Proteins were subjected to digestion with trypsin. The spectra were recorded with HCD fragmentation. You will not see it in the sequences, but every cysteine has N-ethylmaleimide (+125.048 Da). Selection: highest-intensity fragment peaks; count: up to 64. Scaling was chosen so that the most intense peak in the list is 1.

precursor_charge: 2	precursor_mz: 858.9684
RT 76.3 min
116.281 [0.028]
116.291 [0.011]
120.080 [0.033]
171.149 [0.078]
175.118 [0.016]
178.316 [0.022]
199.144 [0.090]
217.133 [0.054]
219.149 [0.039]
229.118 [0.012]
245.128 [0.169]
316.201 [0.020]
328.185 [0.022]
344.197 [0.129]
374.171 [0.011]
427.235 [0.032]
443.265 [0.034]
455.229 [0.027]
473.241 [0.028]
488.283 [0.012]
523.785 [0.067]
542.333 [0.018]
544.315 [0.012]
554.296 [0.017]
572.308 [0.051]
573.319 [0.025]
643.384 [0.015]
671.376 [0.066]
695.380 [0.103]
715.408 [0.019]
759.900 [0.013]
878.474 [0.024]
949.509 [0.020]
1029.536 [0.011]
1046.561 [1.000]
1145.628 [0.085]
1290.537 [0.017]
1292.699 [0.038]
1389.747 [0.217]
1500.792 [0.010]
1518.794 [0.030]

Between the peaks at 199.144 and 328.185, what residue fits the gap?
Gap: 129.041 | Match: glutamate (E) | Residue mass: 129.043

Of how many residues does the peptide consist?
Residues: 15.

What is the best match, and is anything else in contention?
* VVEPFVPAYQVALER | very strong, 99%

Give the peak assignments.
{"y9": 1046.561, "y12": 1389.747, "int(PF)": 245.128, "int(PFV)": 344.197, "y12^2+": 695.380, "b2": 199.144, "y10": 1145.628, "a2": 171.149, "y9^2+": 523.785, "b6": 671.376, "int(PF-CO)": 217.133, "b5": 572.308, "y11": 1292.699, "immonium F": 120.080, "y13": 1518.794, "int(VEPF)": 473.241, "y10^2+": 573.319, "y7": 878.474, "b3": 328.185, "y8": 949.509, "y6": 715.408, "b5-H2O": 554.296, "y1": 175.118, "a6": 643.384, "y13^2+": 759.900, "y4": 488.283, "int(VE)": 229.118, "a5": 544.315, "y9-NH3": 1029.536, "int(EPF)": 374.171, "y13-H2O": 1500.792}